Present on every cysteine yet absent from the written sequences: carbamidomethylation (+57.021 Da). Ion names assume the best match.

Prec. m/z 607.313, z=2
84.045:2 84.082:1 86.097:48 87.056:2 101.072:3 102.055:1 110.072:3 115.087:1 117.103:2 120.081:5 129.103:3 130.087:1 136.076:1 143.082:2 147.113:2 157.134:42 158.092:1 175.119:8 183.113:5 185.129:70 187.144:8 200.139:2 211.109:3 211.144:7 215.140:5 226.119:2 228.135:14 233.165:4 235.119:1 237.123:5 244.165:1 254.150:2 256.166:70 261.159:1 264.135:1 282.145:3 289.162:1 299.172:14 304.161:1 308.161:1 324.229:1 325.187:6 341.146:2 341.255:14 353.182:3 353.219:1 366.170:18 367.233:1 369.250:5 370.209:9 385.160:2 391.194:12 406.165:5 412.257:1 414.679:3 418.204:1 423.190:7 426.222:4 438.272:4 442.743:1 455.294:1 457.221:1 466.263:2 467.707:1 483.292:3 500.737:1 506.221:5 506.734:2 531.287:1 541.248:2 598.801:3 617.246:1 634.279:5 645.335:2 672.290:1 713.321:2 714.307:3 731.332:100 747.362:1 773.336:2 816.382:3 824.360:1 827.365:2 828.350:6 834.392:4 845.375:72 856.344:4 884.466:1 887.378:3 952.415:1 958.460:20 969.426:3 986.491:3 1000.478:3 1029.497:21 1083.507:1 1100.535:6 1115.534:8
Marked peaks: y1+ +R 175.119, y2+ +E 304.161, y3+ +S 391.194, y4+ +D 506.221, y5+ +Q 634.279, y6+ +P 731.332, y6++ 366.170, y7+ +N 845.375, y7++ 423.190, y8+ +I 958.460, y9+ +A 1029.497, y10+ +A 1100.535, b2+ +LA 185.129, b3+ +A 256.166, b4+ +I 369.250, b5+ +N 483.292, y1-NH3+ 158.092, y6-H2O+ 713.321, y6-NH3+ 714.307, y7-H2O+ 827.365, y7-NH3+ 828.350, y7-NH3++ 414.679, y9-NH3++ 506.734, y10-NH3+ 1083.507, b5-NH3+ 466.263, a2+ 157.134, a4+ 341.255, a5+ 455.294, precursor-NH3++ 598.801, int AA-CO 115.087, int AA 143.082, int IN-CO 200.139, int PQ 226.119, int IN 228.135, int AIN 299.172, int INP 325.187, int PQD 341.146, int AAIN 370.209, Imm-E-H2O 84.045, Imm-L/I 86.097, Imm-N 87.056, Imm-Q 101.072, Imm-E 102.055
Top candidate: LAAINPQDSER, probability 99%
Modified residues: none | Molecular formula: C50H84N16O19 | Calculated monoisotopic mass: 1212.6099 Da | Intensity explained: 81% | Backbone bonds with an ion: 10 of 10 | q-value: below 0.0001 | Source protein: 5-methyltetrahydropteroyltriglutamate--homocysteine methyltransferase (metE, Q7MZ74) | Protein positions: 399-409 | Observed mass: 1212.611 Da

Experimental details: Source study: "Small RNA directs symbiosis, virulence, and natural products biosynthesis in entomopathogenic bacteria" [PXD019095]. Sample source (organism): Photorhabdus laumondii. Cell pellets lysed in deoxycholate buffer, reduced with TCEP, alkylated with chloroacetamide, trypsin digested, desalted on C18 spin columns; nanoLC C18 30 min gradient on Q Exactive Plus, label-free quantification. Digestion was done with trypsin.